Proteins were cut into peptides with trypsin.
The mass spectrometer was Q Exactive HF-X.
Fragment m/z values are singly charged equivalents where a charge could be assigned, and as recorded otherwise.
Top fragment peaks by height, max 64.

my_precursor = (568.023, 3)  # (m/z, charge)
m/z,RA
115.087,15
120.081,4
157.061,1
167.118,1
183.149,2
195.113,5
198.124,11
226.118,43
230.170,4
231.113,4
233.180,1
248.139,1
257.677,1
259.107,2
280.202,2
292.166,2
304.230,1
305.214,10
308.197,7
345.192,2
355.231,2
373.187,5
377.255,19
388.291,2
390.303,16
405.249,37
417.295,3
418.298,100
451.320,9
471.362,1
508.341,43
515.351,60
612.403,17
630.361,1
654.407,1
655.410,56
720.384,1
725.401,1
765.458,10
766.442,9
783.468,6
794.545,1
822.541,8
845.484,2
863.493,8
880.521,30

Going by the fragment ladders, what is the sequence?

Taking the precursor at m/z 568.023 with its charge of 3+, we get a neutral mass of 1701.047 Da.

Series: y; read from: C-terminus; start: water plus a proton (19.018):
y1 451.320: +432.302 = K(+304.21)
y2 508.341: +57.021 = G
y3 655.410: +147.069 = F
y4 783.468: +128.058 = Q
y5 880.521: +97.053 = P
Last y ion to MH+: 821.53 = an unread stretch

The b series goes from the N-terminus, and its starting value is a proton (1.007):
b1 418.298: +417.291 = L/I with the terminal +304.21
b2 515.351: +97.053 = P
b3 612.403: +97.052 = P
b5 822.541: +210.138 = a gap (could be L/I + P, in either order)

That gives (tmtpro)-LPP<gap 210.138>PQFGK(tmtpro); these steps do not settle the rest. Each L may be isoleucine.

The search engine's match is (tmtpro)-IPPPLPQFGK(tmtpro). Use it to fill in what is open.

Gap 210.138 -> PL (210.137)
Calculated mass 1701.047 Da; observed 1701.047 Da.

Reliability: confident
Explained peaks: y1 +K(tmtpro) at 451.320; y2 +G at 508.341; y3 +F at 655.410; y4 +Q at 783.468; y5 +P at 880.521; b1 +(tmtpro)-I at 418.298; b2 +P at 515.351; b3 +P at 612.403; b5 +PL at 822.541; y4-H2O at 765.458; y4-NH3 at 766.442; y5-NH3 at 863.493; a1 at 390.303; a5 at 794.545; int. PP-CO at 167.118; int. PP at 195.113; int. PQ-CO at 198.124; int. PQ at 226.118; int. PPP at 292.166; int. PPL at 308.197; int. PQF at 373.187; int. PPPL at 405.249; int. PPPLPQ at 630.361; imm F at 120.081; intact tag at 305.214